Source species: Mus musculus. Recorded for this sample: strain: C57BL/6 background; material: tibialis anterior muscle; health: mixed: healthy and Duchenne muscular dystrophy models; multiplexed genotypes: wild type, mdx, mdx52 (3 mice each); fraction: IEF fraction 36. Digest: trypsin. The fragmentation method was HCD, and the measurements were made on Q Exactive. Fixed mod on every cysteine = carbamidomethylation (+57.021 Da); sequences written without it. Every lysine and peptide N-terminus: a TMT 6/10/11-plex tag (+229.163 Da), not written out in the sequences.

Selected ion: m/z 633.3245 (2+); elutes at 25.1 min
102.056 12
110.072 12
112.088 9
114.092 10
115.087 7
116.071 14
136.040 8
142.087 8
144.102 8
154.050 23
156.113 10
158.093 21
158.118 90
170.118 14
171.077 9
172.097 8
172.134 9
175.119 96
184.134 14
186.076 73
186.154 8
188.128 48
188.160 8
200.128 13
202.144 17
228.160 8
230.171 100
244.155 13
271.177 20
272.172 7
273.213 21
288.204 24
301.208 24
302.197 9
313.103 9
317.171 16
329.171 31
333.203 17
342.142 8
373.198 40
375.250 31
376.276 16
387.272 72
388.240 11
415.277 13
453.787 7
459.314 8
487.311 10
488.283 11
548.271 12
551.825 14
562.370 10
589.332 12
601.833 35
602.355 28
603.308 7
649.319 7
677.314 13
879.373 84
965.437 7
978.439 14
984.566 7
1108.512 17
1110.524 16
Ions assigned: imm(E) (102.06), imm(R-NH3) (112.09), y1-NH3 (158.09), y1 (175.12), cleaved tag (230.17), y2-NH3 (271.18), a1 (273.21), y2 (288.20), b1 (301.21), y3 (387.27), b2 (388.24), b3 (548.27), y5 (589.33), a4 (649.32), b4 (677.31), b6 (879.37), y8 (965.44), b7 (978.44)
Proposed sequence: ASCESDVLR
Conf.: confident, 99%
Runners-up: none in contention
Theoretical neutral mass: 1264.6284 Da
Explained intensity: 41%
Backbone bonds with an ion: 7 of 8
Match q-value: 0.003
Protein: Insulin-like growth factor 1 receptor (Igf1r, Q60751)
Protein positions: 487-495
Species: Mus musculus
Order not shown by the fragments: S5-D6